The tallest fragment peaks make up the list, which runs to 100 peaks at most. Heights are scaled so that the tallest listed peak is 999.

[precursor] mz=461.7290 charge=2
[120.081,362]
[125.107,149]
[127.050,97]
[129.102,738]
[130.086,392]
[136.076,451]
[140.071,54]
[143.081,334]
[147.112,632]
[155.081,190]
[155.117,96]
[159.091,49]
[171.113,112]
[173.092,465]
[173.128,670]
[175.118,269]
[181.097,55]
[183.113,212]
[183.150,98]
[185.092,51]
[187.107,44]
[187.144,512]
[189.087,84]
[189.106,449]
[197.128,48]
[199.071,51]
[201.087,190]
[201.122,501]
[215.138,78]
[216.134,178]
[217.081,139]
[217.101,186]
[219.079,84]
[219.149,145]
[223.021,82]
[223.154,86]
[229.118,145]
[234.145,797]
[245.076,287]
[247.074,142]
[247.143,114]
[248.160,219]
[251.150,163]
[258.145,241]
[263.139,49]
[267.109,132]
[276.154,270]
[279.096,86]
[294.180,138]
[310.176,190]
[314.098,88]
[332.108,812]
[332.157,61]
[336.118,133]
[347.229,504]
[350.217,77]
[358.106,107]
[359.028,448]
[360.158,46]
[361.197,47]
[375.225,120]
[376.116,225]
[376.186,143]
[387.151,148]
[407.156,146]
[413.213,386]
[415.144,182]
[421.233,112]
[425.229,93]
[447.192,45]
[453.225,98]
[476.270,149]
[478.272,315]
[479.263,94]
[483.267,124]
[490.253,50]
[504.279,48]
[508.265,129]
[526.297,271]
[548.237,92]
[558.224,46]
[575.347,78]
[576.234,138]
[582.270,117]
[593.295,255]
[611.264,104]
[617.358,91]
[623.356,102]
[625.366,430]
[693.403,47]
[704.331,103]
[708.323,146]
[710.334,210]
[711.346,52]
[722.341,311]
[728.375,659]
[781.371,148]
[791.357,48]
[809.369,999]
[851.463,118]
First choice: LSEDMLSK (prob. 99%)
Modifications: none; Theoretical neutral mass: 921.4477 Da; Mass error: -4.6 ppm; Matched intensity: 40%; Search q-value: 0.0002; From protein: Dynein axonemal heavy chain 8 (Dnah8, Q91XQ0); Position in protein: 4465-4472; Species: Mus musculus; Order not shown by the fragments: none
Assigned peaks: y1-H2O (129.102); y1-NH3 (130.086); y1 (147.112); a2 (173.128); b2-H2O (183.113); b2 (201.122); y2-H2O (216.134); y2 (234.145); SED-H2O internal (314.098); SED internal (332.108); y3 (347.229); EDM-H2O internal (358.106); DML internal (360.158); EDM internal (376.116); DMLS internal (447.192); y4 (478.272); a5 (548.237); b5-H2O (558.224); b5 (576.234); y5 (593.295); y6-H2O (704.331); y6 (722.341); y7-H2O (791.357); y7 (809.369)

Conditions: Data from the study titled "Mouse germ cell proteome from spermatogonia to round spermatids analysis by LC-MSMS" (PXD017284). Taxon: Mus musculus. Sample details: material: male germ cells; time: round spermatids; fraction: fraction 1. Enzyme used for proteolysis: trypsin. Fragmentation by HCD; spectra measured on Q Exactive HF.